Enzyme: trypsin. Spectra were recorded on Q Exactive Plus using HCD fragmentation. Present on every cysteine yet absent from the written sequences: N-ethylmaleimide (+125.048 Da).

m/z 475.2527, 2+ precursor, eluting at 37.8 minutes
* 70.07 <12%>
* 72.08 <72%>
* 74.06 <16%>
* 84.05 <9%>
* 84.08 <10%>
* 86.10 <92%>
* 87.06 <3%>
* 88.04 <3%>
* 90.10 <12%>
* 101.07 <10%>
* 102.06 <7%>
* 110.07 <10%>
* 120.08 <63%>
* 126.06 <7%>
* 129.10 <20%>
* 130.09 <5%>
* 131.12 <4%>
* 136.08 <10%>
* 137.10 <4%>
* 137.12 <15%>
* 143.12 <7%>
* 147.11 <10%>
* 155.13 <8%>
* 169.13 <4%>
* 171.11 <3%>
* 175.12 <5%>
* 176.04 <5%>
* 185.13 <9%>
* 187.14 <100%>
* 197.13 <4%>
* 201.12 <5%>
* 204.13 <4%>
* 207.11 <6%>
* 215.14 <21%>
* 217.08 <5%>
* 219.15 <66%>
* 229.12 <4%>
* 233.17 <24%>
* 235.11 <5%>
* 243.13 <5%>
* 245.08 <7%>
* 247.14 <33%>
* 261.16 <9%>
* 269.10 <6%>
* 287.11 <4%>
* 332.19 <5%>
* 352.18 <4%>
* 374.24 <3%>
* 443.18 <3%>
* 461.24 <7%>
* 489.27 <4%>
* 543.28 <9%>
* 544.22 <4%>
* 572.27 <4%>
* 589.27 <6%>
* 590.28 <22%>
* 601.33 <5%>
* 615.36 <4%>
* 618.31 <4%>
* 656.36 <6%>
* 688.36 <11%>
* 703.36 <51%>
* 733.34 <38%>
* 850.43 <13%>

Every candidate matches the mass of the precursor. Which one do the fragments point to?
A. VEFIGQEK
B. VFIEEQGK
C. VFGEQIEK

Choice B (VFIEEQGK). Ion matches (b and y): 5 for A, 11 for B and 5 for C.

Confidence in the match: high, 99%
Assigned peaks: 72.08 is imm(V); 84.05 is imm(E-H2O); 84.08 is imm(K-NH3); 86.10 is imm(L/I); 101.07 is imm(Q); 102.06 is imm(E); 120.08 is imm(F); 129.10 is y1-H2O; 130.09 is y1-NH3; 147.11 is y1; 204.13 is y2; 215.14 is int. IE-CO; 219.15 is a2; 233.17 is int. FI-CO; 243.13 is int. IE; 247.14 is b2; 261.16 is int. FI; 332.19 is y3; 352.18 is y6++; 461.24 is y4; 489.27 is b4; 572.27 is y5-H2O; 590.28 is y5; 618.31 is b5; 703.36 is y6; 850.43 is y7